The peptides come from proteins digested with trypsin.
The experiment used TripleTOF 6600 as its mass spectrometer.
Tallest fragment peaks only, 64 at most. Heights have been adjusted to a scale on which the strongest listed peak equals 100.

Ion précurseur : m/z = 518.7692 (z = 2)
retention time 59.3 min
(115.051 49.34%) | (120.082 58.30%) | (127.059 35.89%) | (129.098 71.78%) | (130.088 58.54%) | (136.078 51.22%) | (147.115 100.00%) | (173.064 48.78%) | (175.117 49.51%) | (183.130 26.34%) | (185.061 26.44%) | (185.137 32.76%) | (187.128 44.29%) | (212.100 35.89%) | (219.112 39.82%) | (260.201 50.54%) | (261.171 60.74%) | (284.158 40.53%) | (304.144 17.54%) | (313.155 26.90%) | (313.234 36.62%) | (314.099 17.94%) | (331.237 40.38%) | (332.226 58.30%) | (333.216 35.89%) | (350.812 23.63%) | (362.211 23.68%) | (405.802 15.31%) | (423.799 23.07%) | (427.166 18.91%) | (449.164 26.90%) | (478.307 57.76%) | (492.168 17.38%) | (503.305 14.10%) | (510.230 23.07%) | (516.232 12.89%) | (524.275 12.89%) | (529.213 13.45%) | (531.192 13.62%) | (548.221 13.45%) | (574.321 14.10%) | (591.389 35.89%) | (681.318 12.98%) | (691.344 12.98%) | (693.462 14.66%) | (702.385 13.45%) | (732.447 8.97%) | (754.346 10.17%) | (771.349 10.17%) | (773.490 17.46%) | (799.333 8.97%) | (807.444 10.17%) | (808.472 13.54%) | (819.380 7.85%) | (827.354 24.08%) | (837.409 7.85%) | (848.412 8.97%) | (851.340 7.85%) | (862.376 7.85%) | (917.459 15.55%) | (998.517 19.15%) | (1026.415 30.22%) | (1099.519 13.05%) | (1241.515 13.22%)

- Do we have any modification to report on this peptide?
  None.

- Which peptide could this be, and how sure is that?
  GGDDTLFALK
Estimated probability: 0.99

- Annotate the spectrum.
  147.115 y_1, 130.088 y_1-NH3, 120.082 immonium F, 478.307 y_4, 260.201 y_2, 115.051 b_2, 331.237 y_3, 591.389 y_5, 362.211 internal TLF

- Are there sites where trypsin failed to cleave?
  The peptide contains none.

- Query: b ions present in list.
  b2.